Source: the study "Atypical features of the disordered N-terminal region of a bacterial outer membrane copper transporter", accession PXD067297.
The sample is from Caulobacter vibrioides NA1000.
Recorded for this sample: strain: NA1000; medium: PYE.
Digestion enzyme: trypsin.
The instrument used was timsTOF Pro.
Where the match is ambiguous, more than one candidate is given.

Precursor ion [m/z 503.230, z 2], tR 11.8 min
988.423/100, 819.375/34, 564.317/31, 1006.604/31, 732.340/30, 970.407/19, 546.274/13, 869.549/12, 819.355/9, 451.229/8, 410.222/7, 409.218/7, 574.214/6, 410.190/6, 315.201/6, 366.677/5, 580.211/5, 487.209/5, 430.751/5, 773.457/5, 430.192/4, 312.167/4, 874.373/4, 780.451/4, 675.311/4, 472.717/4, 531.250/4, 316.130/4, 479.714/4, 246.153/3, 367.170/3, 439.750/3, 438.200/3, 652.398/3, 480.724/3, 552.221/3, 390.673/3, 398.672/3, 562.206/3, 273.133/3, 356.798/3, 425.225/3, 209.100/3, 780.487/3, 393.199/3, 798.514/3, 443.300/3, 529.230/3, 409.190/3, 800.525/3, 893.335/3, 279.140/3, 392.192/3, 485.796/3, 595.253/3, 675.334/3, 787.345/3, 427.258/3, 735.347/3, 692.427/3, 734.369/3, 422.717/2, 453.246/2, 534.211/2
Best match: WSGEHYAR [99%]
Mods: none | Formula: C45H60N14O13 | Organism: Caulobacter vibrioides | Neutral mass: 1004.445 Da
Peak identities:
y7 819.375
y6 732.340
y4 546.274
y3 409.218
y7++ 410.190
y6++ 366.677
y5 675.311
y2 246.153
y3-NH3 392.192